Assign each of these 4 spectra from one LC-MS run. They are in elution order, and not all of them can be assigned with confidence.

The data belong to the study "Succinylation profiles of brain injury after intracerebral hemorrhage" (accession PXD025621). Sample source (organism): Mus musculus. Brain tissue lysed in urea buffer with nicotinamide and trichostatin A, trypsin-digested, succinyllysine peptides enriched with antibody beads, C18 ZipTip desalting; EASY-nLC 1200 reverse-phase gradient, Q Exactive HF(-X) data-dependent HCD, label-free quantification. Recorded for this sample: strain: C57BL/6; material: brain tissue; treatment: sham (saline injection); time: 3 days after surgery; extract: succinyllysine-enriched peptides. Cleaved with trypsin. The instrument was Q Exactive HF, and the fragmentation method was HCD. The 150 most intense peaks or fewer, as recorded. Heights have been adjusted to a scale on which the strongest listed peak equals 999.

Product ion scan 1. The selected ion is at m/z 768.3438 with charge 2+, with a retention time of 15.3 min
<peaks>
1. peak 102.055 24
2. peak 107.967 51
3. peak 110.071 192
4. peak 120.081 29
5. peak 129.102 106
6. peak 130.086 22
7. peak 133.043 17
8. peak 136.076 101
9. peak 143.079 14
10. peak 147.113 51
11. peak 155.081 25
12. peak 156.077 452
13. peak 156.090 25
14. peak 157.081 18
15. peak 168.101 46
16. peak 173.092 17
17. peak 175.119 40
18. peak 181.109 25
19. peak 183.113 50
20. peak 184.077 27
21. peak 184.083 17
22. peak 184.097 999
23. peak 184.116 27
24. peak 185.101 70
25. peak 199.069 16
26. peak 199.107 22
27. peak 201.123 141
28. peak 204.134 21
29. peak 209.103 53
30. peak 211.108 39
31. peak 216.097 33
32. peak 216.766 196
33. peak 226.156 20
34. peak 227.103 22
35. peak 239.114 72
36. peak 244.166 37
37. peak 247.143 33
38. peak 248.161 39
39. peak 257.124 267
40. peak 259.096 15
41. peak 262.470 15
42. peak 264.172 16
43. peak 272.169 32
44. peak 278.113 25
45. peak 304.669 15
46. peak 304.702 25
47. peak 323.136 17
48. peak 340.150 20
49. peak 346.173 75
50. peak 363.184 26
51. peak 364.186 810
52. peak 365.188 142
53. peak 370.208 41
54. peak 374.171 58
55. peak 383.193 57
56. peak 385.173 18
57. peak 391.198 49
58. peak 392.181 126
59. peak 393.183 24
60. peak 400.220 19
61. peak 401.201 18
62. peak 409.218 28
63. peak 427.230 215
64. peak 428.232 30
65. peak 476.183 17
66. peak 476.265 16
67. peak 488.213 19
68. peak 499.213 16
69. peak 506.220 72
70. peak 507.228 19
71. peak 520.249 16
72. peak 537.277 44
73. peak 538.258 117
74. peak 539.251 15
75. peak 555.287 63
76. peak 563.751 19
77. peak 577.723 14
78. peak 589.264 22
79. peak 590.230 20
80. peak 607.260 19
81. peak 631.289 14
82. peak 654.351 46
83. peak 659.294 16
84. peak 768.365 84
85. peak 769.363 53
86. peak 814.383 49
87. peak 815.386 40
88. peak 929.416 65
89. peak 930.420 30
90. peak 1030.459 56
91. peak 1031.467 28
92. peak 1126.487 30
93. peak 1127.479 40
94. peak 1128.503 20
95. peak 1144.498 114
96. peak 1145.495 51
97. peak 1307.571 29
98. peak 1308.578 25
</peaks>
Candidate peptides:
1. K(+100.02)YNTDC(+57.02)VQGLTH - 90%
PTMs: succinylation on K1 and carbamidomethylation on C6
Chemical formula: C64H98N18O24S
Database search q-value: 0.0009
Source protein: Sodium/potassium-transporting ATPase subunit alpha-3 (Atp1a3, Q6PIC6)
Measured neutral mass: 1534.673 Da
Fragment matches: imm(H) (110.071), imm(C(cam)) (133.043), imm(Y) (136.076), y1 (156.077), y1 isotope (157.081), a1 (201.123), int(NT) (216.097), y2-H2O (239.114), y2 (257.124), int(YN) (278.113), a2 (364.186), a2 isotope (365.188), y3 (370.208), b2-H2O (374.171), b2 (392.181), b2 isotope (393.183), int(QGLT) (400.220), y4-H2O (409.218), y4 (427.230), y4 isotope (428.232), int(TDC(+57.02)V) (476.183), b3-H2O (488.213), b3 (506.220), b3 isotope (507.228), y5-H2O (537.277), y5-NH3 (538.258), y5 (555.287), y10-H2O²⁺ (563.751), b4-H2O (589.264), b4 (607.260), b10-H2O²⁺ (631.289), y6 (654.351), y7 (814.383), y7 isotope (815.386), y8 (929.416), y8 isotope (930.420), y9 (1030.459), y9 isotope (1031.467), y10-H2O (1126.487), y10-NH3 (1127.479), y10 (1144.498), y10 isotope (1145.495), y11 (1307.571), y11 isotope (1308.578)

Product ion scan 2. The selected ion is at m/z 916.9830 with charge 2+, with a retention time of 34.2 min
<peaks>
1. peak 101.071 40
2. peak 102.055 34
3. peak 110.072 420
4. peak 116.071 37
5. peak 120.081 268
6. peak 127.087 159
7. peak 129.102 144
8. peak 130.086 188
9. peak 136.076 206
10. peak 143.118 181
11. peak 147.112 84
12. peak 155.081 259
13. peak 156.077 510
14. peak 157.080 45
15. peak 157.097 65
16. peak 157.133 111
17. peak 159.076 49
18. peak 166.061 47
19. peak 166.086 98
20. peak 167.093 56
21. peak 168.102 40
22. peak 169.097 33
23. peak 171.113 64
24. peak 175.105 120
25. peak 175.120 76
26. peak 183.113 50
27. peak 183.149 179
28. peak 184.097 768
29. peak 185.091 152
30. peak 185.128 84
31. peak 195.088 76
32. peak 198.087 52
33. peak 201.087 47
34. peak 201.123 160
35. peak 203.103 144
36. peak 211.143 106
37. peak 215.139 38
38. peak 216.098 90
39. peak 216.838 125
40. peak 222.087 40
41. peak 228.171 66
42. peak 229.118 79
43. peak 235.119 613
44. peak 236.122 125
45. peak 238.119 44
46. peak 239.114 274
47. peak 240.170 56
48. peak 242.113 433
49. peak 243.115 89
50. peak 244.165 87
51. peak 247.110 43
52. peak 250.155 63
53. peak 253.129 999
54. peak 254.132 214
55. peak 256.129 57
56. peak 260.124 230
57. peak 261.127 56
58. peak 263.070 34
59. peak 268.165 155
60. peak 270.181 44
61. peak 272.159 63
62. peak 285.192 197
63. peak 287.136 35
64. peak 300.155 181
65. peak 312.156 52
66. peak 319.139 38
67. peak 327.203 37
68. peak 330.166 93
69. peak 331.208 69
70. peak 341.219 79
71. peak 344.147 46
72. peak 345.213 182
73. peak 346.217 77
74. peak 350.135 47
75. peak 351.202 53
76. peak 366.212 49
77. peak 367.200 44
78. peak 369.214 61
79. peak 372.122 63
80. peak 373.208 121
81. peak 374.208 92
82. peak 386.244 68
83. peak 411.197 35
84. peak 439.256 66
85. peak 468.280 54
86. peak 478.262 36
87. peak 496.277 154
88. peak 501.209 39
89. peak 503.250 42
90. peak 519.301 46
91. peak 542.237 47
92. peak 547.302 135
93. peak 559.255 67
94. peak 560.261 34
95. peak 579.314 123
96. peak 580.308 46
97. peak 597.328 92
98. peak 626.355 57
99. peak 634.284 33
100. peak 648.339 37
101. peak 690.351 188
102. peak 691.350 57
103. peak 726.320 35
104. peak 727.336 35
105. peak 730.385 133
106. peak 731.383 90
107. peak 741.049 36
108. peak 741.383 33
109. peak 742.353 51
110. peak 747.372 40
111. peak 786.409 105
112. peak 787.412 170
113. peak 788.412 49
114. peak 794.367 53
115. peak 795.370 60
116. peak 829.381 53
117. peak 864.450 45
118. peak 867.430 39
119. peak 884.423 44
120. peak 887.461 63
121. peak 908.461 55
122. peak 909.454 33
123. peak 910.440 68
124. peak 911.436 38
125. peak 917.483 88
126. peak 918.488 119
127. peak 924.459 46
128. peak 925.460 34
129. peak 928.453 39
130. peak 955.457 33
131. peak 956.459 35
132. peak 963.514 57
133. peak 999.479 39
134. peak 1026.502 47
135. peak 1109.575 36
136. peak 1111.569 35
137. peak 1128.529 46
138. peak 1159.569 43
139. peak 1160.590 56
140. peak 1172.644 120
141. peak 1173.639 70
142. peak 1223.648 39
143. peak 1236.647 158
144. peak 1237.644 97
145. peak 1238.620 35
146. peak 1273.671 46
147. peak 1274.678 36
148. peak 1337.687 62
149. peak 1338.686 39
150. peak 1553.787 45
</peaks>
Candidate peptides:
1. GPLK(+100.02)TPIAAGHPSM(+15.99)NLL - 40%
Measured neutral mass: 1831.951 Da
Fragment matches: imm(H) (110.072), a2 (127.087), b2 (155.081), a3 (240.170), b3-H2O (250.155), b3 (268.165), y3-H2O (341.219), a4 (468.280), b4-H2O (478.262), b4 (496.277), b5-H2O (579.314), b5 (597.328), y6-CH4SO (626.355), y6 (690.351), y6 isotope (691.350), y8 (884.423), prec-NH3²⁺ (908.461), y9 (955.457), y9 isotope (956.459), y10 (1026.502), y12-CH4SO (1172.644), y12-CH4SO isotope (1173.639), b12-NH3 (1223.648), y12 (1236.647), y12 isotope (1237.644), y13 (1337.687), y13 isotope (1338.686)

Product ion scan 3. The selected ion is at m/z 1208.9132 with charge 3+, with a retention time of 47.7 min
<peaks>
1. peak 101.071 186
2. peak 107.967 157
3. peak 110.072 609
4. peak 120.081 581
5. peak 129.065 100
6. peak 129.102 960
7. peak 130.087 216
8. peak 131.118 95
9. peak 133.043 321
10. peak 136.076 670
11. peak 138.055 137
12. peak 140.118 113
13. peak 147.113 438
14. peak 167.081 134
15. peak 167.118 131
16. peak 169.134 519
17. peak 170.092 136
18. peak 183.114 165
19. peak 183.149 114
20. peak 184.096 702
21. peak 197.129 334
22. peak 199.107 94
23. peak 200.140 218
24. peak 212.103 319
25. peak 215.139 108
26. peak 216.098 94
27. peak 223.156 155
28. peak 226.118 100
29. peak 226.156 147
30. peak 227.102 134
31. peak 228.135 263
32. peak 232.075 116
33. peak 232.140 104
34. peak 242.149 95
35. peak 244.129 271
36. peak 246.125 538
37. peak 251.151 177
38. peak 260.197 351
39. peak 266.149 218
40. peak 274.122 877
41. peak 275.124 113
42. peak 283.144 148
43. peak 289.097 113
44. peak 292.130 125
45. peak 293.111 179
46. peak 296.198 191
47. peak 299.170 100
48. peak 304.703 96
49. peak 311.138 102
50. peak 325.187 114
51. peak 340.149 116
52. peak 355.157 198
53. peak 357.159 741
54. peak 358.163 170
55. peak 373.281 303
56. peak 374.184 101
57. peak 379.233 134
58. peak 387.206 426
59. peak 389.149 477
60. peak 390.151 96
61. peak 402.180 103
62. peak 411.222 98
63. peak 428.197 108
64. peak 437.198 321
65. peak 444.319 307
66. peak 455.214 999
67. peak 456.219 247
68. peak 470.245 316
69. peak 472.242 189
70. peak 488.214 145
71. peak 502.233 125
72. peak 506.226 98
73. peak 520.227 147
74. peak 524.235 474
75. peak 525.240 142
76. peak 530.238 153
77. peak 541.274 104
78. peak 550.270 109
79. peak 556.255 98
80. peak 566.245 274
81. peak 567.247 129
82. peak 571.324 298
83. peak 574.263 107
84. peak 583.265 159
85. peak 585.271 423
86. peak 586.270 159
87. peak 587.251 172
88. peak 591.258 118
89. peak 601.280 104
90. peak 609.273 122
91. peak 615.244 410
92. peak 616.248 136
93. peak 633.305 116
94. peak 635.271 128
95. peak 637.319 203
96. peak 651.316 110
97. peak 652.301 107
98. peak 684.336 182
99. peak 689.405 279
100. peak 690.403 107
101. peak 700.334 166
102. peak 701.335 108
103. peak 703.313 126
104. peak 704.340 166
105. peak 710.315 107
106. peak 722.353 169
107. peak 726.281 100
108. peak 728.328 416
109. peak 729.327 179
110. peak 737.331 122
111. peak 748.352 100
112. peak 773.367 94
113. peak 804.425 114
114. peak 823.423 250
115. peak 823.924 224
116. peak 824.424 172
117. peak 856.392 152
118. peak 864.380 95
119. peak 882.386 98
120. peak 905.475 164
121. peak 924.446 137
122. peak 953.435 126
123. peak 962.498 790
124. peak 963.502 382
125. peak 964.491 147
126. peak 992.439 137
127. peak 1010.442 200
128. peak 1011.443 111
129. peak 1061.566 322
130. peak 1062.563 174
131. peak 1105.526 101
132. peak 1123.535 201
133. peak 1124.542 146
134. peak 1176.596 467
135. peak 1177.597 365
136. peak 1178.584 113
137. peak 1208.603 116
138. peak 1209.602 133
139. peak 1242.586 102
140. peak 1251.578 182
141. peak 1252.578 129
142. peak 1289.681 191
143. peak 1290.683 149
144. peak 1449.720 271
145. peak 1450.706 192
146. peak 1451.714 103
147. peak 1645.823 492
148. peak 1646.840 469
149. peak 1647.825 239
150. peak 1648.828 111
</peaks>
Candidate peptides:
1. LC(+57.02)LYTAC(+57.02)AGIQPEK(+100.02)C(+57.02)LPVC(+57.02)IDVGTDNMALLK as its M+1 isotope - 90%
PTMs: carbamidomethylation on C2, carbamidomethylation on C7, succinylation on K14, carbamidomethylation on C15 and carbamidomethylation on C19
Chemical formula: C155H255N39O50S5
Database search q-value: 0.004
Source protein: NAD-dependent malic enzyme, mitochondrial (Me2, Q99KE1)
Measured neutral mass: 3623.718 Da (M+1 peak)
Fragment matches: imm(Q) (101.071), y1-H2O (129.102), y1-NH3 (130.087), imm(C(cam)) (133.043), imm(Y) (136.076), y1 (147.113), int(AGI) (242.149), a2 (246.125), y2 (260.197), b2 (274.122), b2 isotope (275.124), int(C(+57.02)AG) (289.097), int(GIQ) (299.170), int(PVC(+57.02)) (357.159), int(PVC(+57.02)) isotope (358.163), y3 (373.281), b3 (387.206), int(C(+57.02)ID) (389.149), int(C(+57.02)ID) isotope (390.151), int(C(+57.02)AGI) (402.180), y4 (444.319), int(PEK(+100.02)) (455.214), int(PEK(+100.02)) isotope (456.219), int(C(+57.02)LPV) (470.245), int(VC(+57.02)ID) (488.214), int(K(+100.02)C(+57.02)L) (502.233), b4 (550.270), int(PVC(+57.02)ID) (585.271), int(PVC(+57.02)ID) isotope (586.270), int(PEK(+100.02)C(+57.02)) (615.244), int(PEK(+100.02)C(+57.02)) isotope (616.248), b5-H2O (633.305), b5 (651.316), int(PVC(+57.02)IDV) (684.336), y6 (689.405), y6 isotope (690.403), b6-H2O (704.340), b6 (722.353), int(PEK(+100.02)C(+57.02)L) (728.328), int(PEK(+100.02)C(+57.02)L) isotope (729.327), y7 (804.425), y15²⁺ (823.423), y15²⁺ isotope (823.924), y15²⁺ 2nd isotope (824.424), b7-H2O (864.380), b7 (882.386), y8 (905.475), b8 (953.435), y9 (962.498), y9 isotope (963.502), b9-H2O (992.439), b9 (1010.442), b9 isotope (1011.443), y10 (1061.566), y10 isotope (1062.563), b10-H2O (1105.526), b10 (1123.535), b10 isotope (1124.542), y11 (1176.596), y11 isotope (1177.597), y21-NH3²⁺ (1242.586), b11 (1251.578), b11 isotope (1252.578), y12 (1289.681), y12 isotope (1290.683), y13 (1449.720), y15 (1645.823), y15 isotope (1646.840)

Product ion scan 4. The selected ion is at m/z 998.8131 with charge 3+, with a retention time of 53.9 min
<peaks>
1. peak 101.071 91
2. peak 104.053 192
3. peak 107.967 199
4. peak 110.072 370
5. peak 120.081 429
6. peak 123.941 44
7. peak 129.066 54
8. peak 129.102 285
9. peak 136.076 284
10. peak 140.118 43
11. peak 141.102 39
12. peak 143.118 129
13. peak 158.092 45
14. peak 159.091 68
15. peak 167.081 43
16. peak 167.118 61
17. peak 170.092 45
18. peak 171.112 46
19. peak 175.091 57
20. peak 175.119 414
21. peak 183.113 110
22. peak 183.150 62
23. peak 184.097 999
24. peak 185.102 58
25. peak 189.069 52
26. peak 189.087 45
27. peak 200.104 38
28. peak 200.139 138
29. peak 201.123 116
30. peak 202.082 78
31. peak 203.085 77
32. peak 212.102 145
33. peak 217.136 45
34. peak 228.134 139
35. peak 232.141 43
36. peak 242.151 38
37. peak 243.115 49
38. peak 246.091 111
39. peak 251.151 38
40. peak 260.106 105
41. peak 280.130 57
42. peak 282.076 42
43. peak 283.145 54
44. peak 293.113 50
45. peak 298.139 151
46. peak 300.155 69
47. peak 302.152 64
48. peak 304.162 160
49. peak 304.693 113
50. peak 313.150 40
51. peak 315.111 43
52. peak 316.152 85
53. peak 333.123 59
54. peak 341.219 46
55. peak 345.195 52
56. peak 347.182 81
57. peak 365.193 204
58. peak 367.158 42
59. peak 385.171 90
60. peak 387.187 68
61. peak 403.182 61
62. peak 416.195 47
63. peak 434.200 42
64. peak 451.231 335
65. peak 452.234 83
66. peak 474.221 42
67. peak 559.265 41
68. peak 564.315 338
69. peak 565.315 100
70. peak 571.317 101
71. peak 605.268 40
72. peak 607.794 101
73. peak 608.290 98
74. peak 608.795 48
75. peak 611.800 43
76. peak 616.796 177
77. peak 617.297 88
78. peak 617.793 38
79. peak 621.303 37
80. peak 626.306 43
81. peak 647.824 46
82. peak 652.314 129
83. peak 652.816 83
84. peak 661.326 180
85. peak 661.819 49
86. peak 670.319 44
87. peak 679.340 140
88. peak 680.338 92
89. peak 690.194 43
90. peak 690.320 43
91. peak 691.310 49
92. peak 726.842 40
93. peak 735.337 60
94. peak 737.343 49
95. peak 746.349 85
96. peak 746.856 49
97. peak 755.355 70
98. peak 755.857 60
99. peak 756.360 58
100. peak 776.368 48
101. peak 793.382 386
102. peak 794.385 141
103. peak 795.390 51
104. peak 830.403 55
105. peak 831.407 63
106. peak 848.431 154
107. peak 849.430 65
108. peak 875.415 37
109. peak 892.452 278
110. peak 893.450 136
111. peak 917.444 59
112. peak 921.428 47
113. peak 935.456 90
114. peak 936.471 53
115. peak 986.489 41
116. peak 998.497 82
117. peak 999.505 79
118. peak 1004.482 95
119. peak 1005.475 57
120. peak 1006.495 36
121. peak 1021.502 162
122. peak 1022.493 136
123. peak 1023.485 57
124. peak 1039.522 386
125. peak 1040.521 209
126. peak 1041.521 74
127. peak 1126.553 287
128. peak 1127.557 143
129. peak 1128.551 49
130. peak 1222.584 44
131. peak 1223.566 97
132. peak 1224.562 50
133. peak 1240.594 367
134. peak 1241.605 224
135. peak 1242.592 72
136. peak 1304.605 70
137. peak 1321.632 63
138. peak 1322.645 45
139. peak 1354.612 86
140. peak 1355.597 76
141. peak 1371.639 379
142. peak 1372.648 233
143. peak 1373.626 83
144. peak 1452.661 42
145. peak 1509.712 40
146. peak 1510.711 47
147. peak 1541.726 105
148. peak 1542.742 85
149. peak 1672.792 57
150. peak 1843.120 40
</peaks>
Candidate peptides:
1. QVHPDTGISSK(+100.02)AMGIMNSFVNDIFER as its M+1 isotope - 90%
PTMs: succinylation on K11
Chemical formula: C129H201N35O43S2
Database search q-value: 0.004
Measured neutral mass: 2993.417 Da (M+1 peak)
Fragment matches: a1 (101.071), imm(M) (104.053), imm(H) (110.072), imm(F) (120.081), int(GI-CO) (143.118), y1-NH3 (158.092), int(GI) (171.112), int(AM-CO) (175.091), y1 (175.119), int(IS-H2O) (183.113), int(MG) (189.069), a2 (200.139), int(IS) (201.123), int(NS) (202.082), int(AM) (203.085), b2 (228.134), int(MN) (246.091), int(AMG) (260.106), int(SK(+100.02)-H2O) (298.139), int(K(+100.02)A) (300.155), int(MGI) (302.152), y2 (304.162), int(MNS-H2O) (315.111), int(SK(+100.02)) (316.152), int(MNS) (333.123), b3-H2O (347.182), b3 (365.193), int(SSK(+100.02)-H2O) (385.171), int(SK(+100.02)A) (387.187), int(SSK(+100.02)) (403.182), int(GIMN) (416.195), y3-NH3 (434.200), y3 (451.231), y3 isotope (452.234), int(SSK(+100.02)A) (474.221), b5-H2O (559.265), y4 (564.315), y4 isotope (565.315), y10-H2O²⁺ (611.800), b11-H2O²⁺ (616.796), b11-H2O²⁺ isotope (617.297), b11-H2O²⁺ 2nd isotope (617.793), b12-H2O²⁺ (652.314), b12-H2O²⁺ isotope (652.816), b12²⁺ (661.326), y5 (679.340), y5 isotope (680.338), b13²⁺ (726.842), b7 (735.337), b14-H2O²⁺ (746.349), b14-H2O²⁺ isotope (746.856), b14²⁺ (755.355), b14²⁺ isotope (755.857), b14²⁺ 2nd isotope (756.360), y6-NH3 (776.368), y6 (793.382), y6 isotope (794.385), y6 2nd isotope (795.390), b8-NH3 (831.407), b8 (848.431), b8 isotope (849.430), y7-NH3 (875.415), y7 (892.452), y7 isotope (893.450), b9-H2O (917.444), b9 (935.456), b10-H2O (1004.482), y8-H2O (1021.502), b10 (1022.493), y8 (1039.522), y8 isotope (1040.521), y8 2nd isotope (1041.521), y9 (1126.553), y9 isotope (1127.557), y9 2nd isotope (1128.551), y10-H2O (1222.584), y10-NH3 (1223.566), y10-NH3 isotope (1224.562), y10 (1240.594), y10 isotope (1241.605), b12-NH3 (1304.605), b12 (1321.632), b12 isotope (1322.645), y11-NH3 (1354.612), y11 (1371.639), y11 isotope (1372.648), b13 (1452.661), b14 (1509.712), b14 isotope (1510.711), y13 (1541.726), y13 isotope (1542.742), y14 (1672.792)